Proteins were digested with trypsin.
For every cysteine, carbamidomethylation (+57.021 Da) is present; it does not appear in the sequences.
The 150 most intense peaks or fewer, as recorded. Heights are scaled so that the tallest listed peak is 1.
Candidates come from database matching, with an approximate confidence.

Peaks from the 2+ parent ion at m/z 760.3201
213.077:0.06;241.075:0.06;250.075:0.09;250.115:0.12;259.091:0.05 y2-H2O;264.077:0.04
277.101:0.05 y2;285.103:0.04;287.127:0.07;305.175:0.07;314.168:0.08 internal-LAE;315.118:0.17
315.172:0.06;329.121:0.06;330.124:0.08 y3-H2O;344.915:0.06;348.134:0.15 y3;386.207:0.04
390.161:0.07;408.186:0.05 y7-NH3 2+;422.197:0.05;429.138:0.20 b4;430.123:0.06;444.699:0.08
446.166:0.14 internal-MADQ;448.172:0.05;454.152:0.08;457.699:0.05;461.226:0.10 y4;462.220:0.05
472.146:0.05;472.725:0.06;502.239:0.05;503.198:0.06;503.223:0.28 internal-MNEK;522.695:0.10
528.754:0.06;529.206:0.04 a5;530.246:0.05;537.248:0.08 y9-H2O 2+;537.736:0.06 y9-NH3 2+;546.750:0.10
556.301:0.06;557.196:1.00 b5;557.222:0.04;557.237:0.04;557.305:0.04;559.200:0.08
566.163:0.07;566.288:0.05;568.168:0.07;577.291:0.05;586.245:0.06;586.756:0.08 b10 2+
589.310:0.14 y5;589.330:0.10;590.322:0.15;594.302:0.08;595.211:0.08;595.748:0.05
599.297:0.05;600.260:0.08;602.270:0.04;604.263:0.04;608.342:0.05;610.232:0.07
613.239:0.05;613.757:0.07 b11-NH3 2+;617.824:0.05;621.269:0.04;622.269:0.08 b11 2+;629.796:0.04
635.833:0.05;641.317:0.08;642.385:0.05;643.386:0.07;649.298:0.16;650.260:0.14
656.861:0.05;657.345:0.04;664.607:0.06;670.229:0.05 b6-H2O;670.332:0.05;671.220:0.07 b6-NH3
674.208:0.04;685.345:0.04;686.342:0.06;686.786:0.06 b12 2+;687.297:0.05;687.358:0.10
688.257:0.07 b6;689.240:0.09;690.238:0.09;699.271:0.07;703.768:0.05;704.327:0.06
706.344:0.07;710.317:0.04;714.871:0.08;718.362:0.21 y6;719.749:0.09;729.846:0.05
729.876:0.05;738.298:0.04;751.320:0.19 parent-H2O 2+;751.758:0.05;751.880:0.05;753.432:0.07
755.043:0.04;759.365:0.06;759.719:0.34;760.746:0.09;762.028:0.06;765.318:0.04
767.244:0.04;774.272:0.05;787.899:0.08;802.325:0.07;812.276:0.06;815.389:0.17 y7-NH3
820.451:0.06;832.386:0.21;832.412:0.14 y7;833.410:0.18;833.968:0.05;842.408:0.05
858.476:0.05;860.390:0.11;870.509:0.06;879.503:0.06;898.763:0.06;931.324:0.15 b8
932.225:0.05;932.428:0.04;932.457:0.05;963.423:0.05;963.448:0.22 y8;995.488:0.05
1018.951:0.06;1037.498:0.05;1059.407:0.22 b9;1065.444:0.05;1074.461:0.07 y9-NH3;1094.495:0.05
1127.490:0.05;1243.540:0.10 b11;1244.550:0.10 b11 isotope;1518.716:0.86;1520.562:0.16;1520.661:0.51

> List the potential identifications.
1. [Gln->pyro-Glu]-QMADQMNEKLAEE, 99%